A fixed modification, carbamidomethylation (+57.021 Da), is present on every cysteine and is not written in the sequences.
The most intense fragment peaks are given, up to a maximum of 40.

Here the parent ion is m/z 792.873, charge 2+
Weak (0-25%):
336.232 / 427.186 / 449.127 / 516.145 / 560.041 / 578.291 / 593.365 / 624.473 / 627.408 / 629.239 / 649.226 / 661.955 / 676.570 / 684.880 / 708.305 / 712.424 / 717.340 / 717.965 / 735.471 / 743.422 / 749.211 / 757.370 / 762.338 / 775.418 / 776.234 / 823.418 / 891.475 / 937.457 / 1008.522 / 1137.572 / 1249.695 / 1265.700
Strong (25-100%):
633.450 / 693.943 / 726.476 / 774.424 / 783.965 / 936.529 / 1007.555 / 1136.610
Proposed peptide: VVHKETELAEEGED
How sure: 70%
Interpreted peaks: 649.226 y6 | 823.418 b7 | 936.529 b8 | 1007.555 b9 | 1136.610 b10 | 717.340 b13-H2O(2+)

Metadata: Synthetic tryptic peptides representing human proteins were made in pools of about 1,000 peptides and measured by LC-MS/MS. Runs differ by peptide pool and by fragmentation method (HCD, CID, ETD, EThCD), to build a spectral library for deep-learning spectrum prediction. Instrument = Orbitrap Fusion ETD; fragmentation = CID. No biological sample was used; the peptides were synthesised.